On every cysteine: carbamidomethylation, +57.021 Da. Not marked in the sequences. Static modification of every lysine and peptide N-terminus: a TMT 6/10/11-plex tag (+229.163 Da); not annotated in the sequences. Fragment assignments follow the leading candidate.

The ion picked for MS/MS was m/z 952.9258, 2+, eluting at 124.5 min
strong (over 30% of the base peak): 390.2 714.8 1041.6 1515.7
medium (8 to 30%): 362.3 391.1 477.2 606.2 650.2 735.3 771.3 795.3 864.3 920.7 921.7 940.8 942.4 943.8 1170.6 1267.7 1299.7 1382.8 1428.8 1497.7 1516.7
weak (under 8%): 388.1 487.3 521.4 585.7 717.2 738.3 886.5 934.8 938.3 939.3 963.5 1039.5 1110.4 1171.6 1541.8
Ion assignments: 477.2: y4; 606.2: y5; 735.3: y6; 864.3: y7; 963.5: y8; 1110.4: y9; 1515.7: y14; 390.2: b1; 487.3: b2; 738.3: b5; 795.3: b6; 942.4: b7; 1041.6: b8; 1170.6: b9; 1299.7: b10; 1428.8: b11; 1541.8: b12; 717.2: y6-18; 1497.7: y14-18; 362.3: a1; 943.8: p-18^2; 391.1: b1 iso1; 1171.6: b9 iso1; 1516.7: y14 iso1
Best candidate: CPPPGGFVEEELDDD, almost certain, 99%
PTMs: only the fixed ones; Elemental formula: C79[13C]4H122N17[15N]O31S; Bonds covered: 10 of 14; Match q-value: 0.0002; Protein: Actin-related protein 2/3 complex subunit 5 (PAPYR_9074, A0ABQ8UDB2); Taxon: Paratrimastix pyriformis; Precursor neutral mass: 1903.837 Da

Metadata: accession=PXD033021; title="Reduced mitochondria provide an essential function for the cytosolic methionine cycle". The sample was sourced from Paratrimastix pyriformis. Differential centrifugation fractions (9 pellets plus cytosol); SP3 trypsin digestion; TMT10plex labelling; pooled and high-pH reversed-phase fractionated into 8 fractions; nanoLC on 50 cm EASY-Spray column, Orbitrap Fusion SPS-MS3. The sample: material: cells; tmt channels: differential centrifugation subcellular fractions (LOPIT). Protein cleavage by trypsin. The mass spectrometer used was Orbitrap Fusion, with CID as the fragmentation method. MS2 resolution: low (0.5 m/z tolerance).